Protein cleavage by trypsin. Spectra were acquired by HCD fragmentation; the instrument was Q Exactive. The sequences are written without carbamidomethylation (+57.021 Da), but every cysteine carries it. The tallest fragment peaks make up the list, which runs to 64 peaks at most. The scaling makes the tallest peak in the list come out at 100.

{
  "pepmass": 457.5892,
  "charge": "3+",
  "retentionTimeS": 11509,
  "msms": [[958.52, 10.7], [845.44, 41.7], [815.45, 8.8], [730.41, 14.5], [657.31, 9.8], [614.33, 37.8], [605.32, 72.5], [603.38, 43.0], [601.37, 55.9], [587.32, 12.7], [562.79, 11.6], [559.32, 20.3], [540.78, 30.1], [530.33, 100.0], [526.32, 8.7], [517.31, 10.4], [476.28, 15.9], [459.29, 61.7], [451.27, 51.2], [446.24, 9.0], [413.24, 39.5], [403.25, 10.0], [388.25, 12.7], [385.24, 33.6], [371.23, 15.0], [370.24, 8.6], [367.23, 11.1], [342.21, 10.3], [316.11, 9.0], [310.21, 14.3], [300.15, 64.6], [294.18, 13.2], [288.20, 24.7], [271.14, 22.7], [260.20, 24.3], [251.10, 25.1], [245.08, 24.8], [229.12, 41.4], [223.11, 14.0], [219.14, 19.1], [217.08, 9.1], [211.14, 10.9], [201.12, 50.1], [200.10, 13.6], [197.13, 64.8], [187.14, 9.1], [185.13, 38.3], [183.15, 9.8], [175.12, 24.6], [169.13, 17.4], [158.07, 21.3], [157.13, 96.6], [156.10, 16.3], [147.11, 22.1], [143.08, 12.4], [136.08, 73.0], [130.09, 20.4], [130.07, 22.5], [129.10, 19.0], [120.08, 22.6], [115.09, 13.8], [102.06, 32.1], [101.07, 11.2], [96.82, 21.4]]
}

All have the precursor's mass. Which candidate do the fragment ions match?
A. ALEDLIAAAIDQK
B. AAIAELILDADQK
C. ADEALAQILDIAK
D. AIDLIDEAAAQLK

Answer: D
b and y ions that find a matching peak: 2 for A, 2 for B, 2 for C and 13 for D.

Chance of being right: 99%
Ions assigned: 101.07 Q immonium | 102.06 E immonium | 129.10 y1-H2O | 130.09 y1-NH3 | 147.11 y1 | 157.13 a2 | 185.13 b2 | 260.20 y2 | 271.14 int AAQ | 300.15 b3 | 316.11 int DEA | 370.24 y3-H2O | 371.23 y3-NH3 | 388.25 y3 | 413.24 b4 | 459.29 y4 | 526.32 b5 | 530.33 y5 | 601.37 y6 | 730.41 y7 | 845.44 y8 | 958.52 y9